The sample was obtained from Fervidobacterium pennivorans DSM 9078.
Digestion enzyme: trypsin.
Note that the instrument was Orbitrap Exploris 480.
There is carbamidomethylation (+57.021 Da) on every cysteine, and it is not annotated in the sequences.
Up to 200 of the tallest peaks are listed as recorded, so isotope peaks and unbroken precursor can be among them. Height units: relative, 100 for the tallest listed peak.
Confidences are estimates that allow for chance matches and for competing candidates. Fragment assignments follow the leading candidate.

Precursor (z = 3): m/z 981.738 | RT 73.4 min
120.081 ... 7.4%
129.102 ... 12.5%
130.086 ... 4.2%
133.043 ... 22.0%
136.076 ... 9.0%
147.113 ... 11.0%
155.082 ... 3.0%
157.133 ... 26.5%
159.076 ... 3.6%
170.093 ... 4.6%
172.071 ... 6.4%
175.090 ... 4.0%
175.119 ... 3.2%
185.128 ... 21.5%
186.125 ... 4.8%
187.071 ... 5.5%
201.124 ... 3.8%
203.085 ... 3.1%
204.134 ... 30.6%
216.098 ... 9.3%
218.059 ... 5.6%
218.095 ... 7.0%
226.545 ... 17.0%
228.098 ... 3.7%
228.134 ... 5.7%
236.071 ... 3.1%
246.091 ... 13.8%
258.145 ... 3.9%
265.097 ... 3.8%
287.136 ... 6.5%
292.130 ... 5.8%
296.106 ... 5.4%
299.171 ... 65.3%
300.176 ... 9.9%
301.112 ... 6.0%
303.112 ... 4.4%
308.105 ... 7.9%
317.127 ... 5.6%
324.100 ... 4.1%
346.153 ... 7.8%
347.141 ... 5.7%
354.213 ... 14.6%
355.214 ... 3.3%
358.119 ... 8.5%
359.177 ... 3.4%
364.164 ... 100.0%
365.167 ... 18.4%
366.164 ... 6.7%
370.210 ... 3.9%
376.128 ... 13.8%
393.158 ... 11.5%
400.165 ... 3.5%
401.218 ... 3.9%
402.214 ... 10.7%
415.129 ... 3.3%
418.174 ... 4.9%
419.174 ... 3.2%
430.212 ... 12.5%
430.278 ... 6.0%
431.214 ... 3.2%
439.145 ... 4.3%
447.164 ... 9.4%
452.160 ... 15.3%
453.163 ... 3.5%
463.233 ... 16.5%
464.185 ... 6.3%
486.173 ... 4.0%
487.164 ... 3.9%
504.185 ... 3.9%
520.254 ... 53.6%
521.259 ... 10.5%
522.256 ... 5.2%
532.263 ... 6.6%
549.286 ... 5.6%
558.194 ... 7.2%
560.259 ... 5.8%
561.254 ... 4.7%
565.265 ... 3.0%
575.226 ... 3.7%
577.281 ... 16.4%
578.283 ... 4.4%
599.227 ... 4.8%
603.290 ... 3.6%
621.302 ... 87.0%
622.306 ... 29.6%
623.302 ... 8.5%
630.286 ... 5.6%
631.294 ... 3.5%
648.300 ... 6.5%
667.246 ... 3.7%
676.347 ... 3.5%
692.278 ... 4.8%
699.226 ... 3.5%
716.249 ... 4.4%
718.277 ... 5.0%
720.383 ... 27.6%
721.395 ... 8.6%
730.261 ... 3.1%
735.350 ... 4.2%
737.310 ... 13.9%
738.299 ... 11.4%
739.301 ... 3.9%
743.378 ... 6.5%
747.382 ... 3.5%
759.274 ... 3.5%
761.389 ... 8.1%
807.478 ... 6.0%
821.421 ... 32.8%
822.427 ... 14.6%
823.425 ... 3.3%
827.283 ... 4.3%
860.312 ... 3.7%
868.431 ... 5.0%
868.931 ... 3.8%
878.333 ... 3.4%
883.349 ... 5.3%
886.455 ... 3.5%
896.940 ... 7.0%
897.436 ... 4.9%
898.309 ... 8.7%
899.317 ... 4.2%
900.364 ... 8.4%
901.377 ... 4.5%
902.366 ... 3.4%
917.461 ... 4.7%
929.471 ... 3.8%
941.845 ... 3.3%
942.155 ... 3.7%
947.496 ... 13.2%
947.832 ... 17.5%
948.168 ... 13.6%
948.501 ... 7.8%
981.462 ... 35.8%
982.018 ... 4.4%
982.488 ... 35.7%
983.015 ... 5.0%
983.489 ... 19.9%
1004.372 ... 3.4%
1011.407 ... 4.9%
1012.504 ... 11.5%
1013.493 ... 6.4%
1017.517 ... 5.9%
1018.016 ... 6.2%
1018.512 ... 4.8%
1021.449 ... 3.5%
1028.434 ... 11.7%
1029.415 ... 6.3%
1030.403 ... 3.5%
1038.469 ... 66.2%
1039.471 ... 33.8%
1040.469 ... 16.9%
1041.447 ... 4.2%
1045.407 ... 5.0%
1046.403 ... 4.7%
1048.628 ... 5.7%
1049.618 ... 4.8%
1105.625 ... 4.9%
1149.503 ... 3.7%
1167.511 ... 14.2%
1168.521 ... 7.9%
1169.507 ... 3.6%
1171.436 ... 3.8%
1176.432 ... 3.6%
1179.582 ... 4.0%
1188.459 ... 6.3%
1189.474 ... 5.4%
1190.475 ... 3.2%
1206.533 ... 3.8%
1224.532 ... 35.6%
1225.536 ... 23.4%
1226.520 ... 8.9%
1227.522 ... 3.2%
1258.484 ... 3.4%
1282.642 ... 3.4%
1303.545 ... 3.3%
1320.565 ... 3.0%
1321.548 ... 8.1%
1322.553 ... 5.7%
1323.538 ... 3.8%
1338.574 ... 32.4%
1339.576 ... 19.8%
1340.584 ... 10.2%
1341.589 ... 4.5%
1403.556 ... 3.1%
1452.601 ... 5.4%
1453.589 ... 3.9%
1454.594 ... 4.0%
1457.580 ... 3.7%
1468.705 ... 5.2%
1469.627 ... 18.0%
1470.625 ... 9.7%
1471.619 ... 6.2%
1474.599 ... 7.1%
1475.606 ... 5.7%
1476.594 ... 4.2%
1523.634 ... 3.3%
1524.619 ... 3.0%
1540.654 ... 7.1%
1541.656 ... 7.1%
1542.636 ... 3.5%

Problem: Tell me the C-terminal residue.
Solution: K = lysine.

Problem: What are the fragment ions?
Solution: y1 at 147.11; y2 at 204.13; y3 at 364.16; y4 at 463.23; y5 at 520.25; y6 at 621.30; y8 at 821.42; y10 at 1038.47; y11 at 1167.51; y12 at 1224.53; y13 at 1338.57; y14 at 1469.63; y15 at 1540.65; b2 at 185.13; b3 at 299.17; b4 at 430.21; b5 at 577.28; b6 at 737.31; b8 at 1028.43; b9 at 1188.46; b11 at 1403.56; b12 at 1474.60; y1-H2O at 129.10; y1-NH3 at 130.09; y2-H2O at 186.13; y3-H2O at 346.15; y3-NH3 at 347.14; y6-H2O at 603.29; y10-NH3 at 1021.45; y11-H2O at 1149.50; y12-H2O at 1206.53; y13-H2O at 1320.57; y13-NH3 at 1321.55; y14-NH3 at 1452.60; y15-NH3 at 1523.63; b7-NH3 at 883.35; b8-NH3 at 1011.41; b9-NH3 at 1171.44; a2 at 157.13; a4 at 402.21; a5 at 549.29; int. TG at 159.08; int. NG at 172.07; int. AM-CO at 175.09; int. GE at 187.07; int. TV at 201.12; int. AM at 203.09; int. SQ at 216.10; int. GC at 218.06; int. NM-CO at 218.10; int. LN at 228.13; int. NM at 246.09; int. VTG at 258.15; int. SQA at 287.14; int. YQ at 292.13; int. CY-CO at 296.11; int. NGE at 301.11; int. MNG at 303.11; int. FC at 308.11; int. AMN at 317.13; int. CY at 324.10; int. QCS-H2O at 358.12; int. LNM at 359.18; int. QCS at 376.13; int. NMF at 393.16; int. SQAM at 418.17; int. MFC at 439.15; int. CSQA at 447.16; int. CYQ at 452.16; int. QCSQ at 504.19; int. FCYQ at 599.23; Imm-F at 120.08; Imm-C(cam) at 133.04; Imm-Y at 136.08; b3 M+1 at 300.18; y3 M+1 at 365.17; b4 M+1 at 431.21; int. CYQ M+1 at 453.16; y5 M+1 at 521.26; b5 M+1 at 578.28; y6 M+1 at 622.31; y8 M+1 at 822.43; y8 M+2 at 823.43; y10 M+1 at 1039.47; y10 M+2 at 1040.47; y11 M+1 at 1168.52; y12 M+1 at 1225.54; y13-NH3 M+1 at 1322.55; y13 M+1 at 1339.58; y13 M+2 at 1340.58; y13 M+3 at 1341.59; y14 M+1 at 1470.63; y14 M+2 at 1471.62; b12 M+1 at 1475.61; y15 M+1 at 1541.66

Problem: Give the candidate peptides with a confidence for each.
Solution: ALNMFCYQCSQAMNGEGCTVTGVCGK, almost certain, 99%

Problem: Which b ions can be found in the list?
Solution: b2, b3, b4, b5, b6, b8, b9, b11 and b12.